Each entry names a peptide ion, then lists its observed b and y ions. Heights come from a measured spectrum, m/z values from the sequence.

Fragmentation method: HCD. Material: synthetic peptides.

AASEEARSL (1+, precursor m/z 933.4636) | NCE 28
- 446.2722 (100) y4
- 488.1987 (15) b5
- 559.2358 (17) b6
- 575.3148 (43) y5
- 704.3574 (8) y6
- 715.3369 (60) b7
- 791.3893 (8) y7
- 802.3690 (26) b8

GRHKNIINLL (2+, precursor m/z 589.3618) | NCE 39
- 132.1019 (32) y1
- 214.1299 (31) b2
- 245.1860 (33) y2
- 297.1670 (73) b5++
- 351.1888 (26) b3
- 353.7090 (100) b6++
- 410.2510 (52) b7++
- 467.2725 (21) b8++
- 479.2837 (32) b4
- 523.8145 (13) b9++
- 593.3267 (85) b5
- 706.4107 (74) b6
- 819.4948 (44) b7
- 933.5377 (61) b8

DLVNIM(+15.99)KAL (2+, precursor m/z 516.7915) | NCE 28
- 132.1019 (18) y1
- 203.1390 (7) y2
- 229.1183 (100) b2
- 296.1804 (1) y5++
- 328.1867 (23) b3
- 331.2340 (17) y3
- 353.2018 (3) y6++
- 402.7360 (18) y7++
- 415.7257 (12) b7++
- 442.2296 (10) b4
- 478.2694 (25) y4
- 555.3137 (6) b5
- 591.3535 (21) y5
- 702.3491 (6) b6
- 705.3964 (64) y6
- 804.4648 (33) y7
- 830.4440 (3) b7
- 901.4811 (12) b8